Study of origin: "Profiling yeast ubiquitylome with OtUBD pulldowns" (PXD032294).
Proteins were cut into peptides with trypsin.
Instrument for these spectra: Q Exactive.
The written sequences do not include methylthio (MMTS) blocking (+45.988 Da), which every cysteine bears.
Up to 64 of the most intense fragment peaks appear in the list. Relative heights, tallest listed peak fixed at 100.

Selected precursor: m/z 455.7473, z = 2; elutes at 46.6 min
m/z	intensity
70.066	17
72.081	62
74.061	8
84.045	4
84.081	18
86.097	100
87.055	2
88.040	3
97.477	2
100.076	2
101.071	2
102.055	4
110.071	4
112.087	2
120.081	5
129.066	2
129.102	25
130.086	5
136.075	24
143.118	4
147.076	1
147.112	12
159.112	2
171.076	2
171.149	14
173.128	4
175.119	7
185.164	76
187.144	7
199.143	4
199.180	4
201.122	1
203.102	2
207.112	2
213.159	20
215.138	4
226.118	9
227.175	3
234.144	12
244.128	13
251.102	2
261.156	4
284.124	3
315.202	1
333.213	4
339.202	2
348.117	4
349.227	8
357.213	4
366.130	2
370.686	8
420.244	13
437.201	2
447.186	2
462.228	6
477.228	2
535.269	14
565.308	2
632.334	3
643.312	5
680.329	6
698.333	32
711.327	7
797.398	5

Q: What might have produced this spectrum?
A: LVYN[Deamidated]SVSK
Reliability: very high, 99%

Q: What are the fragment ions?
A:
ion	m/z
y1+	147.112
y2+	234.144
y3+	333.213
y4+	420.244
y5+	535.269
y6+	698.333
y7+	797.398
b2+	213.159
y1-H2O+	129.102
y1-NH3+	130.086
y3-H2O+	315.202
y6-H2O+	680.329
a2+	185.164
internal YN[Deamidated]S-H2O	348.117
internal YN[Deamidated]S	366.130
immonium V	72.081
immonium K-NH3	84.081
immonium L/I	86.097
immonium Y	136.075